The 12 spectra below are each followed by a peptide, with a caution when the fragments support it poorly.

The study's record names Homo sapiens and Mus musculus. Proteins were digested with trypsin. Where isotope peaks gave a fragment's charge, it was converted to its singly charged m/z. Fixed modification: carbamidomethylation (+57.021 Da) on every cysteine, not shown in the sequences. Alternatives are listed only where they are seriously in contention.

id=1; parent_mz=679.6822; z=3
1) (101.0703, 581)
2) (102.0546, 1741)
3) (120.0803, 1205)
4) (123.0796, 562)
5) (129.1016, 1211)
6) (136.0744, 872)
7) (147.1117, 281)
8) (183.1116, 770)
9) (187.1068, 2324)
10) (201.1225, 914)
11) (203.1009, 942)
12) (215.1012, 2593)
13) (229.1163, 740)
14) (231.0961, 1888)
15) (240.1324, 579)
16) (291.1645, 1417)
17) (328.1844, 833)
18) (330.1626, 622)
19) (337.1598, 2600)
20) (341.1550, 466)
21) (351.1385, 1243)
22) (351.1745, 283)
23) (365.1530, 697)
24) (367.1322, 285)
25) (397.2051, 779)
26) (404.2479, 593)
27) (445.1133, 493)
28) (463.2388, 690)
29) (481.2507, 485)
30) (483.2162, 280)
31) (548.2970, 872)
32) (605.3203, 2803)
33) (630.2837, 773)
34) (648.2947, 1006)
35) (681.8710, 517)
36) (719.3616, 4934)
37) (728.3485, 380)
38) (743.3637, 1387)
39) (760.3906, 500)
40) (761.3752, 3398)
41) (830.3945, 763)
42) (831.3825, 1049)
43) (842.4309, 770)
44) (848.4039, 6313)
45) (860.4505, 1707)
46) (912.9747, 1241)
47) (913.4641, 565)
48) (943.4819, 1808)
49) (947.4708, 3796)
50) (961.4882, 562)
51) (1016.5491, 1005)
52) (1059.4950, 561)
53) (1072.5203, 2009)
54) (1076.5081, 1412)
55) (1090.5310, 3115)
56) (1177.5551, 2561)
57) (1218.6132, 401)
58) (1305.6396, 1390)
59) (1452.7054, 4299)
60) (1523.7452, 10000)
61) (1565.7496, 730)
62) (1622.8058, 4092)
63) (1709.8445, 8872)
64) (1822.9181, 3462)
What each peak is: a1 at 102.0546, imm. F at 120.0803, y1-H2O at 129.1016, y1 at 147.1117, int. VT-H2O at 183.1116, int. VT at 201.1225, int. TE-CO at 203.1009, int. EV at 229.1163, int. TE at 231.0961, b2-H2O at 240.1324, y3 at 291.1645, int. VTE at 330.1626, y8-H2O(2+) at 351.1745, y4 at 404.2479, b9(2+) at 481.2507, b5-H2O at 483.2162, y6 at 548.2970, y7 at 605.3203, b6-H2O at 630.2837, b6 at 648.2947, y8 at 719.3616, b7-H2O at 743.3637, y15-NH3(2+) at 760.3906, b7 at 761.3752, y9-H2O at 830.3945, y9-NH3 at 831.3825, b8-H2O at 842.4309, y9 at 848.4039, b8 at 860.4505, b9-H2O at 943.4819, y10 at 947.4708, b9 at 961.4882, y11-NH3 at 1059.4950, b10-H2O at 1072.5203, y11 at 1076.5081, b10 at 1090.5310, y12 at 1177.5551
Suggested sequence: EKGADFLVTEVENGGSLGSK
Certainty: 0.90

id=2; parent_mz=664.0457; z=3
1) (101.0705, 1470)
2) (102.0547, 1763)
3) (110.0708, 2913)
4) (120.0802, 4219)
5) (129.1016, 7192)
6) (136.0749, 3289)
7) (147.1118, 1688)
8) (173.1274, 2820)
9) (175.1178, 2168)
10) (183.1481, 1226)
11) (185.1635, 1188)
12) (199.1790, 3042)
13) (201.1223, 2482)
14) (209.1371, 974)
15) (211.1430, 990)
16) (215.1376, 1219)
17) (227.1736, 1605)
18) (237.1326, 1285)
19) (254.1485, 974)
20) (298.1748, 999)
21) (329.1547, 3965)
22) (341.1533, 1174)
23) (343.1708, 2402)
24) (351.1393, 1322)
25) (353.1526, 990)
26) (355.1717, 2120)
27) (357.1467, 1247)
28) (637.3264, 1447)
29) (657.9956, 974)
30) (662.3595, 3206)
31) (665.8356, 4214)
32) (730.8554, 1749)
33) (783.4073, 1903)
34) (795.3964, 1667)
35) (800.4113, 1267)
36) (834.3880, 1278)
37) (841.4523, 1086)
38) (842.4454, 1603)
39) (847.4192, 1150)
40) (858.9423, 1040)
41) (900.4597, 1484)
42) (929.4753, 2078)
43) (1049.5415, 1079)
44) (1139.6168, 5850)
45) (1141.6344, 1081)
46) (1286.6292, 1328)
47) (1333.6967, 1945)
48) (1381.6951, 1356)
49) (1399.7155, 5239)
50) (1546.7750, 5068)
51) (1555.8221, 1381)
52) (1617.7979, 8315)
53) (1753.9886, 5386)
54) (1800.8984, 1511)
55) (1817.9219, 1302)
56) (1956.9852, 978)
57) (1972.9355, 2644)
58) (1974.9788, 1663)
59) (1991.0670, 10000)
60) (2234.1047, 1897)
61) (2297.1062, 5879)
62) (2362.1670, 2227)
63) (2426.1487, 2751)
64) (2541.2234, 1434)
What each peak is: imm. E at 102.0547, imm. H at 110.0708, y1 at 175.1178, a2 at 209.1371, b2 at 237.1326, y17 at 1753.9886
Suggested sequence: HVGLRVGVPTETGALTLNR
Certainty: 0.45
Other possibilities: TKEEALELINGYIQKIK [0.05]

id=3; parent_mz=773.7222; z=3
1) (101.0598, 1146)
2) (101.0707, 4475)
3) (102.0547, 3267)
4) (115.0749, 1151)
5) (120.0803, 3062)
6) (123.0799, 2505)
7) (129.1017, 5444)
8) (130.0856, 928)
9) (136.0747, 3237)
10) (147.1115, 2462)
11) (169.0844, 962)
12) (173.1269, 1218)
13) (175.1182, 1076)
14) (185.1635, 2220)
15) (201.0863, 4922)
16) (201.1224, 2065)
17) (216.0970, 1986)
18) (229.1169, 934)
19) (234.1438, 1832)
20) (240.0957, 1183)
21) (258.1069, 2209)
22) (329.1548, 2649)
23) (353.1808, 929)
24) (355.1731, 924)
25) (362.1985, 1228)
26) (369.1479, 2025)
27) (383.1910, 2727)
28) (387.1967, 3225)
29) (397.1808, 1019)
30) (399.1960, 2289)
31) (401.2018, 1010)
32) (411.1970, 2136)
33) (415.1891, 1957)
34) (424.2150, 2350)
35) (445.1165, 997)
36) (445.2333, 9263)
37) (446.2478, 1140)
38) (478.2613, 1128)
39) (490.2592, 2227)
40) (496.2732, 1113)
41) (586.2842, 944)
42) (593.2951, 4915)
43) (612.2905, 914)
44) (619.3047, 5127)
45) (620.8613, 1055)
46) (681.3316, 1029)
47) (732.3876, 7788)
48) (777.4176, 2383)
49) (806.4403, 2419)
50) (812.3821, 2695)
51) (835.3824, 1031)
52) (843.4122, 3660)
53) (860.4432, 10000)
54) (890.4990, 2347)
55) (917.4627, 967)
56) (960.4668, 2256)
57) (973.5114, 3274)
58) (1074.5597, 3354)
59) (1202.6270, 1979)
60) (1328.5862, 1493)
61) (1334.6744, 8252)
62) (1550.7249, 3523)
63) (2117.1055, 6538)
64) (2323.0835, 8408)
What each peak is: imm. Q at 101.0707, a1 at 102.0547, y1-H2O at 129.1017, y1-NH3 at 130.0856, y1 at 147.1115, b2 at 201.0863, y2 at 234.1438, y3 at 362.1985, b4-H2O at 383.1910, b4 at 401.2018, y8-H2O(2+) at 478.2613, y4 at 490.2592, b5-H2O at 496.2732, y5 at 619.3047, y6 at 732.3876, y7-NH3 at 843.4122, y7 at 860.4432, y9 at 1074.5597, y10 at 1202.6270
Suggested sequence: EALSLAQM(+15.99)QEQTLQLEQQSK
Certainty: 0.99

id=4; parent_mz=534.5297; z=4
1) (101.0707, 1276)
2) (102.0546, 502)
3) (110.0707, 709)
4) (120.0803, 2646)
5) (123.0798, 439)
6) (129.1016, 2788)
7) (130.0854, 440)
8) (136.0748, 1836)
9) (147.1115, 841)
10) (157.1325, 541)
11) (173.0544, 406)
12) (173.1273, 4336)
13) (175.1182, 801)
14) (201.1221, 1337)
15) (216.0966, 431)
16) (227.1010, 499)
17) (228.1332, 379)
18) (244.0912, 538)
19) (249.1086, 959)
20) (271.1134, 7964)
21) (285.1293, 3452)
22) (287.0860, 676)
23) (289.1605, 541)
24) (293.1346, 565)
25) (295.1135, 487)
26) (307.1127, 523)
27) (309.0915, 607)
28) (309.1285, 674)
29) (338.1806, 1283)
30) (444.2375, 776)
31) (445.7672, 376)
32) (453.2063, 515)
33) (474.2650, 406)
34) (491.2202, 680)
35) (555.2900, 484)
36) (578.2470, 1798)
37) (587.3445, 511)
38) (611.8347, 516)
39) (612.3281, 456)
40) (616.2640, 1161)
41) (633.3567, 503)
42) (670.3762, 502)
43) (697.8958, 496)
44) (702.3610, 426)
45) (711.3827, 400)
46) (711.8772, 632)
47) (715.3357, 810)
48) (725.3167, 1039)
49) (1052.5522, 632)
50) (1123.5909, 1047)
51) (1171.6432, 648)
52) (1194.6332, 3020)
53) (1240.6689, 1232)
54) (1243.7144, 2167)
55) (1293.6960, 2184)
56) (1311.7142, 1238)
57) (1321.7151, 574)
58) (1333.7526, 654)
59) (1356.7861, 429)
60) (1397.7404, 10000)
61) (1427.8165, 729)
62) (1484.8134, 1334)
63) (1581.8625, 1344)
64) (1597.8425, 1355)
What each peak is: imm. H at 110.0707, imm. F at 120.0803, y1 at 175.1182, y2 at 289.1605, y4 at 491.2202, y5 at 578.2470, b11-H2O(2+) at 611.8347, b11-NH3(2+) at 612.3281, b12(2+) at 670.3762, y6 at 725.3167, b11 at 1240.6689, b12-H2O at 1321.7151
Suggested sequence: RFVGHTKDVLSVAFSSDNR
Certainty: 0.90

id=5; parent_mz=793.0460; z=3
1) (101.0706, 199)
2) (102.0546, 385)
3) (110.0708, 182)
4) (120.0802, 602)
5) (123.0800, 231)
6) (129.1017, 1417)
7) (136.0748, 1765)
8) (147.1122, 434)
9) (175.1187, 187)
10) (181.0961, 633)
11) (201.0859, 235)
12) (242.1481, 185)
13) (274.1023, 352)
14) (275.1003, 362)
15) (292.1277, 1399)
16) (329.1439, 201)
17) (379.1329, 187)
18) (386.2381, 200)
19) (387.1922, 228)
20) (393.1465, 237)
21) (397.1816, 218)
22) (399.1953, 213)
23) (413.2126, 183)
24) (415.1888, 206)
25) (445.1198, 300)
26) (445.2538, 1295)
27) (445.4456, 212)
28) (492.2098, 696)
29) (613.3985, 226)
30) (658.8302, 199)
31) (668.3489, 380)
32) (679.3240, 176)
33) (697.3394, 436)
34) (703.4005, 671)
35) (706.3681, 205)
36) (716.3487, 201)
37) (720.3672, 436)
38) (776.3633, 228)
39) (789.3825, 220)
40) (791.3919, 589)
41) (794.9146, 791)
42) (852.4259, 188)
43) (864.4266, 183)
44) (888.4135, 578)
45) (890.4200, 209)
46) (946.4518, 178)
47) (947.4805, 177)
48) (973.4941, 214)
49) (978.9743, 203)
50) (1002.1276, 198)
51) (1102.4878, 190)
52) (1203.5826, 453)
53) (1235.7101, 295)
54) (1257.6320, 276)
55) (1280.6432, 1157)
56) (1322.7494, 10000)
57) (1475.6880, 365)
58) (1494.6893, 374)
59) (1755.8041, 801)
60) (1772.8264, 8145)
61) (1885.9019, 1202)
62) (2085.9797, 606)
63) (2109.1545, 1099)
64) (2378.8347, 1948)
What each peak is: imm. Q at 101.0706, imm. E at 102.0546, imm. H at 110.0708, imm. F at 120.0802, y1-H2O at 129.1017, imm. Y at 136.0748, y1 at 147.1122, b2-NH3 at 275.1003, b2 at 292.1277, int. QEA at 329.1439, y8-H2O(2+) at 397.1816, b4 at 492.2098, b9 at 973.4941, y20(2+) at 978.9743, y11 at 1102.4878, b12-H2O at 1257.6320, y15 at 1475.6880, y18-NH3 at 1755.8041, y18 at 1772.8264, y19 at 1885.9019, y21 at 2085.9797
Suggested sequence: YQEALPTVANSTGPHAASCFGAK
Certainty: 0.90

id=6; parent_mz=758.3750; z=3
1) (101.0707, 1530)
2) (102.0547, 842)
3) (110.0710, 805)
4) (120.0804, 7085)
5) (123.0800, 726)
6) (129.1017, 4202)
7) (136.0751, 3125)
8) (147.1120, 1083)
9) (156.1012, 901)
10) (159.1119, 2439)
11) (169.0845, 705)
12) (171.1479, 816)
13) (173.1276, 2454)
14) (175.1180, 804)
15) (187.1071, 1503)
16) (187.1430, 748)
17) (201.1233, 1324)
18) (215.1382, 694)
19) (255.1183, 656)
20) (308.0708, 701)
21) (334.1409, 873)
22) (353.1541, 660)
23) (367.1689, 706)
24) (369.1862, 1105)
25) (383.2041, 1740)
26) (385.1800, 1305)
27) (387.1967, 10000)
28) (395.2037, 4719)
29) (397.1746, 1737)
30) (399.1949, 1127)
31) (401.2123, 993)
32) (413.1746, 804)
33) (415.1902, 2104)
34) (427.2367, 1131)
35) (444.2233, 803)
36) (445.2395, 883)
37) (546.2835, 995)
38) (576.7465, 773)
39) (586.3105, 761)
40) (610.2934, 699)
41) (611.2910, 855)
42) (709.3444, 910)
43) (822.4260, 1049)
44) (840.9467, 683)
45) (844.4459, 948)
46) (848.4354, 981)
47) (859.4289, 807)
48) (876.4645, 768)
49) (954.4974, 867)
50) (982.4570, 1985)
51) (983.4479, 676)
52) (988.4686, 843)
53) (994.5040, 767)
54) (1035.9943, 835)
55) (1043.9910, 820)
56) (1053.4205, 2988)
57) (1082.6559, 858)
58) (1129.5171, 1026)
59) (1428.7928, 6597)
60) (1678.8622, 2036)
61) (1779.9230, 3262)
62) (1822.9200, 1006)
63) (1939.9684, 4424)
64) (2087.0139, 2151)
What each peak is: imm. Q at 101.0707, imm. F at 120.0804, y1-H2O at 129.1017, imm. Y at 136.0751, y1 at 147.1120, a2 at 159.1119, b2 at 187.1071, y2-NH3 at 201.1233, b3 at 334.1409, y17(2+) at 1043.9910, y12 at 1428.7928, y15 at 1779.9230, y16 at 1939.9684, y17 at 2087.0139
Suggested sequence: SVM(+15.99)CTYSPPLNKLFCQLAK
Certainty: 0.90

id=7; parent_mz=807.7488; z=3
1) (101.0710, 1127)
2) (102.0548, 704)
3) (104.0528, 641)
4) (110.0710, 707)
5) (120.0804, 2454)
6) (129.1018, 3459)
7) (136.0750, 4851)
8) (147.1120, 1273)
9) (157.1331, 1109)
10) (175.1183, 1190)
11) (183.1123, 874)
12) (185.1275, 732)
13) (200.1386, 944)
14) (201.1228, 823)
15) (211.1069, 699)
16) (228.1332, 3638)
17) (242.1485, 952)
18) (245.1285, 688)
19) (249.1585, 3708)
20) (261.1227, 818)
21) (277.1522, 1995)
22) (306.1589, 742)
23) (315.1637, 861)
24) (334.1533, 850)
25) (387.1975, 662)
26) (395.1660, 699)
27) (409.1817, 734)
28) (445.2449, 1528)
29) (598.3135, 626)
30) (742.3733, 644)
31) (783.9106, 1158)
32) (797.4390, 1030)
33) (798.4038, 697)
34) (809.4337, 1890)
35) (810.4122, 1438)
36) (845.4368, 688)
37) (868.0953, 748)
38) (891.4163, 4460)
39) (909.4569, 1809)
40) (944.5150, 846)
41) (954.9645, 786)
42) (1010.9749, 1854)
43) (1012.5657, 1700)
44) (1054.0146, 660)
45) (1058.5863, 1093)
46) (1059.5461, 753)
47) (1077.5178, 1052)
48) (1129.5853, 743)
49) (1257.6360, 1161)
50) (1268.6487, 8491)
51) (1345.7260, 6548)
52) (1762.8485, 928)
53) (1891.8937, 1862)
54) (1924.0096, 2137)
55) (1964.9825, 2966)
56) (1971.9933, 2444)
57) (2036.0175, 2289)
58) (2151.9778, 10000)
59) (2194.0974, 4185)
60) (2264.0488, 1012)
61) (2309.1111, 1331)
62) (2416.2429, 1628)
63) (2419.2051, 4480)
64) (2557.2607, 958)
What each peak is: imm. Q at 101.0710, imm. E at 102.0548, imm. M at 104.0528, imm. F at 120.0804, y1-H2O at 129.1018, y1 at 147.1120, a2 at 200.1386, b2-NH3 at 211.1069, b2 at 228.1332, b3 at 315.1637, y14(2+) at 809.4337, y7 at 891.4163, y16(2+) at 909.4569, y19(2+) at 1054.0146, y17 at 1964.9825, y18 at 2036.0175, y20 at 2194.0974
Suggested sequence: INSAAFEAVVVTNTIPQEDKM(+15.99)K
Certainty: 0.90

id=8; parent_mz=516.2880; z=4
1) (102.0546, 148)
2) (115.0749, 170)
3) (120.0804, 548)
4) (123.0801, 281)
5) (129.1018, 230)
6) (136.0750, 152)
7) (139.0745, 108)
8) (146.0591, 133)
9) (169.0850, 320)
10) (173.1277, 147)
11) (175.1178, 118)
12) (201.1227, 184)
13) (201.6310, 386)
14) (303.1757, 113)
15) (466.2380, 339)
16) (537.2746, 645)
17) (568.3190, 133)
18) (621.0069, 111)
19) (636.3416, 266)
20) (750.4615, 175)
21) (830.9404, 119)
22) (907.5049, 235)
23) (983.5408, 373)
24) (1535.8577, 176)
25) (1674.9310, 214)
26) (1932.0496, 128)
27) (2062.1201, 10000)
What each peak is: imm. E at 102.0546, y1 at 175.1178, y3(2+) at 201.6310, b14(2+) at 830.9404, y13 at 1535.8577, y14-NH3 at 1674.9310, y16-NH3 at 1932.0496, parent at 2062.1201
Suggested sequence: (+42.01)-AAWRPPRVEELLAEARR
Certainty: 0.60

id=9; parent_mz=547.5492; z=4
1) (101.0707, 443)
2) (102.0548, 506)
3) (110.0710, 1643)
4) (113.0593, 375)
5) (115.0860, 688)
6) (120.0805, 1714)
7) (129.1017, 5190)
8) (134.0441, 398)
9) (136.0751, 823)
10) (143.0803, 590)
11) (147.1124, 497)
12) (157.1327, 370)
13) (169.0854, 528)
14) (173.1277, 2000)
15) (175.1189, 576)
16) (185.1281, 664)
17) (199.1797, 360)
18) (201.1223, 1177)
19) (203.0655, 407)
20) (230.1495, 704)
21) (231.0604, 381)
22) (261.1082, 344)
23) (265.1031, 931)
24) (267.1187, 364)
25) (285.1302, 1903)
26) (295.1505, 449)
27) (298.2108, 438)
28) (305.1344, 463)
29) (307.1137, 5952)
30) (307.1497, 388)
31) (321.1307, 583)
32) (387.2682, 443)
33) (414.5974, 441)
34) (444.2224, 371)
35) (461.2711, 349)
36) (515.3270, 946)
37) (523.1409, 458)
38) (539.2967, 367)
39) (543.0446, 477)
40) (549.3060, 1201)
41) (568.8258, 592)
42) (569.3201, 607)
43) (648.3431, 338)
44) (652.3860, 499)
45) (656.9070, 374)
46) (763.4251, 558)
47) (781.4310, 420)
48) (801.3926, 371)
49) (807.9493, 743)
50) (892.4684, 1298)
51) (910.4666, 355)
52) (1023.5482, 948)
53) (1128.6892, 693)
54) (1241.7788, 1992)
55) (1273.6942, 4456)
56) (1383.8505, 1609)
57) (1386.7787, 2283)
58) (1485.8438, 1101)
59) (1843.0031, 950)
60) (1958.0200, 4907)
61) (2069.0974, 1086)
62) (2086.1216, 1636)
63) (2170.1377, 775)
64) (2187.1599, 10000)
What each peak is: imm. Q at 101.0707, imm. E at 102.0548, imm. H at 110.0710, y1 at 175.1189, b2 at 230.1495, y3 at 387.2682, y4 at 515.3270, parent-H2O(4+) at 543.0446, y9(2+) at 568.8258, y5 at 652.3860, y6-H2O at 763.4251, y6 at 781.4310, b7 at 801.3926, y13(2+) at 807.9493, y7-H2O at 892.4684, y7 at 910.4666, y8 at 1023.5482, y10 at 1273.6942, y11 at 1386.7787, y12 at 1485.8438, y15 at 1843.0031, y16 at 1958.0200, y17-NH3 at 2069.0974, y17 at 2086.1216, parent at 2187.1599
Suggested sequence: TKDDLEVIHLIEEHQLVR
Certainty: 0.99

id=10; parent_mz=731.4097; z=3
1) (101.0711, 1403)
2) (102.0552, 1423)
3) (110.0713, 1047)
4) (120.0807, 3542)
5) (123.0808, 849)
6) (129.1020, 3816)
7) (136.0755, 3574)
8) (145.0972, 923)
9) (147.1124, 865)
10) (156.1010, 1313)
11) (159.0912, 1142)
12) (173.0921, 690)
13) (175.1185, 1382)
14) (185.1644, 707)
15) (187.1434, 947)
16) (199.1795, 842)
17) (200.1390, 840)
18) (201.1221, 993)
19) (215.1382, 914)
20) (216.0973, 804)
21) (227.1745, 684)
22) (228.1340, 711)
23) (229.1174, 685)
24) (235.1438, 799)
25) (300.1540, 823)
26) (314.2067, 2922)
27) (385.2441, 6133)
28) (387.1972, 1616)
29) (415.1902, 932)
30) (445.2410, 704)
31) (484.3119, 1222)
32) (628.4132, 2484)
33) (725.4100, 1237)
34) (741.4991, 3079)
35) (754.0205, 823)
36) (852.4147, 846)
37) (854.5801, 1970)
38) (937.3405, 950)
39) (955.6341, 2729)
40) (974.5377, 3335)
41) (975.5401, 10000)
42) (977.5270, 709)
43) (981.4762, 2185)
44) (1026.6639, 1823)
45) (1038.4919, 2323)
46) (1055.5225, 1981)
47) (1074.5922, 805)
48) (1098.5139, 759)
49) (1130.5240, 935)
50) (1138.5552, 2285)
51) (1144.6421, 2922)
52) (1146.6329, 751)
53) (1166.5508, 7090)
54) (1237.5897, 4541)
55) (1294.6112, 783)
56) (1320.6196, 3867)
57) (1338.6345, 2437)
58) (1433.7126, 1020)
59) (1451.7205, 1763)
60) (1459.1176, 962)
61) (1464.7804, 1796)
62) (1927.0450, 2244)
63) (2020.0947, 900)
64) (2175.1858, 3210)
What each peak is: imm. Q at 101.0711, imm. H at 110.0713, a2 at 145.0972, b2 at 173.0921, y1 at 175.1185, y5 at 628.4132, parent-H2O(3+) at 725.4100, y6 at 741.4991, y7 at 854.5801, y8 at 955.6341, b9 at 981.4762, y9 at 1026.6639, b10 at 1038.4919, a11 at 1138.5552, b11 at 1166.5508, b12 at 1237.5897, b13-H2O at 1320.6196, b13 at 1338.6345, b14-H2O at 1433.7126, b14 at 1451.7205
Suggested sequence: TATLRHDADGQATLLNLLLR
Certainty: 0.90

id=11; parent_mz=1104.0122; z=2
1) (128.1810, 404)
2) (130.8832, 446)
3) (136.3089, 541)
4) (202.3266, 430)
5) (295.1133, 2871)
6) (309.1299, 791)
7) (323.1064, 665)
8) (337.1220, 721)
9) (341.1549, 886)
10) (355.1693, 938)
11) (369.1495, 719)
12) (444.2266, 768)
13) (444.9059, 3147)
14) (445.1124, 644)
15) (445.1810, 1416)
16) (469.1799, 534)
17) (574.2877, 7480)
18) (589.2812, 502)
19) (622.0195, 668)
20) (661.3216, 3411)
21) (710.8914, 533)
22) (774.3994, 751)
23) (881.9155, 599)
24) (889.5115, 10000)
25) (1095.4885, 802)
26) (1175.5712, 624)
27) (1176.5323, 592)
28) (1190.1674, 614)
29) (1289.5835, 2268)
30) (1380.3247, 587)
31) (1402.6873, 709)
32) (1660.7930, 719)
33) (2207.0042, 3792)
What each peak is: y6 at 574.2877, y7 at 661.3216, y8 at 774.3994, parent-NH3(2+) at 1095.4885, y12 at 1175.5712, y13 at 1289.5835, y14 at 1402.6873, y17 at 1660.7930, parent at 2207.0042
Suggested sequence: SAGTETGSNINANSELSPSAGSR
Certainty: 0.90

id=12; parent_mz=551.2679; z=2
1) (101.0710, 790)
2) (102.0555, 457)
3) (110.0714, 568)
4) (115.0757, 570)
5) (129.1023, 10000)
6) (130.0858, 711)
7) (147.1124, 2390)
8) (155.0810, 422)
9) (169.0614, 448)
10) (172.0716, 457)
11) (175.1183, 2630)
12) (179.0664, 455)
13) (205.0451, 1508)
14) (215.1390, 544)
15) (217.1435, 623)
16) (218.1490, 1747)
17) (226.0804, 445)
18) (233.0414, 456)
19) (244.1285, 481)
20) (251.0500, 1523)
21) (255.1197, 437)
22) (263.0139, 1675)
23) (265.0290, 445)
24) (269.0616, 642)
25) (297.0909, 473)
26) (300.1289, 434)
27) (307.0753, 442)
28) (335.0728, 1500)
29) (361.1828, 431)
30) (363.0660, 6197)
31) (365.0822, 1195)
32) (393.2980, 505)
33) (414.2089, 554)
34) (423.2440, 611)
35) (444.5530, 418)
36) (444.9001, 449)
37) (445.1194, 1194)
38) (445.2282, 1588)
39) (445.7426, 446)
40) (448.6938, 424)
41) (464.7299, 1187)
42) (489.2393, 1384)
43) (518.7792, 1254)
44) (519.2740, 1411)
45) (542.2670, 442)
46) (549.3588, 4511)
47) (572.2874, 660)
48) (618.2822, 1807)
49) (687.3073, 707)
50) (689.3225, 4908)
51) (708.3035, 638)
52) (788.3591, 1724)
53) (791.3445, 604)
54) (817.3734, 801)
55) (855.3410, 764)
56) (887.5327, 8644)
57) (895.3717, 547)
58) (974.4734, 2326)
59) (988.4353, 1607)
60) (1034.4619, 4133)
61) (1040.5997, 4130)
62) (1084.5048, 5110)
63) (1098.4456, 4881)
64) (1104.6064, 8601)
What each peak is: imm. Q at 101.0710, imm. E at 102.0555, y1 at 175.1183, y3 at 361.1828, y4-H2O at 414.2089, y5 at 489.2393, parent-H2O(2+) at 542.2670, y6 at 618.2822, y7 at 689.3225, y8 at 817.3734, y10 at 988.4353
Suggested sequence: IGNQAEGAGER
Certainty: 0.90